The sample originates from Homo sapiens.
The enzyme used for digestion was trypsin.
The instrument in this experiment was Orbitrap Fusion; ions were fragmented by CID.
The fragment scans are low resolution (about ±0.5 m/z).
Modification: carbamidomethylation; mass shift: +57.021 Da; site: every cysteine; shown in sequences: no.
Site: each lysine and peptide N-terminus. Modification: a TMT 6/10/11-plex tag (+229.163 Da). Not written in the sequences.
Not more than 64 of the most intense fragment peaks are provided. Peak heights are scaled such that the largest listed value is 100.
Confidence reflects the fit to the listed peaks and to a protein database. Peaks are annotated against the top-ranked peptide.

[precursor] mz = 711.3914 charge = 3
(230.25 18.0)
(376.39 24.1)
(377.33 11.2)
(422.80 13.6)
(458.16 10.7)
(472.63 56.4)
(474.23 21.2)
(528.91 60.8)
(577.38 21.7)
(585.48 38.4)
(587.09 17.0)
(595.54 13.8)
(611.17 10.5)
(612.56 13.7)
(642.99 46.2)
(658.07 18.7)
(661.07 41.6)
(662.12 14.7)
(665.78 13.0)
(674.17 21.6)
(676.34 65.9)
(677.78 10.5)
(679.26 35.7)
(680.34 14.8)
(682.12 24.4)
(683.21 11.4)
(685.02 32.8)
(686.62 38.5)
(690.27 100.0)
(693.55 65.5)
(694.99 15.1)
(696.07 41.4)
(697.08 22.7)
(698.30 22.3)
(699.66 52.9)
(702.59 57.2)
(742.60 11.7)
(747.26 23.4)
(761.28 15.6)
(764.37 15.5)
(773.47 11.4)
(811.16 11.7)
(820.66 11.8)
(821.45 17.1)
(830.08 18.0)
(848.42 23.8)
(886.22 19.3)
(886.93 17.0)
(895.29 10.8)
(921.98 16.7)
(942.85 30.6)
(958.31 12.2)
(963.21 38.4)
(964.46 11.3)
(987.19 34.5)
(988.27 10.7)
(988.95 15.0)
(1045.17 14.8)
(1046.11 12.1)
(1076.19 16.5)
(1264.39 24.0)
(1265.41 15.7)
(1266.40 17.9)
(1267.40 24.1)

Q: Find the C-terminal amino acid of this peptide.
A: It is arginine (R).

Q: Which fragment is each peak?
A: y4 474.23, y5 587.09, y6 674.17, y7 761.28, y8 848.42, y9 963.21, y11++ 595.54, y13++ 693.55, b5 747.26, b6++ 422.80, b7++ 472.63, b8++ 528.91, b9++ 585.48, b10++ 642.99, b11++ 686.62, b13++ 773.47, b14++ 830.08, b15++ 886.93, b16++ 921.98, b13-H2O++ 764.37

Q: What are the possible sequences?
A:
1. HGPPEPVLLDSSSILADR 99%

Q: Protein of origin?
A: Protein transport protein Sec23B (SEC23B, Q15437), residues 631 to 648.

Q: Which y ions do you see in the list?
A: y4, y5, y6, y7, y8, y9, y11 and y13.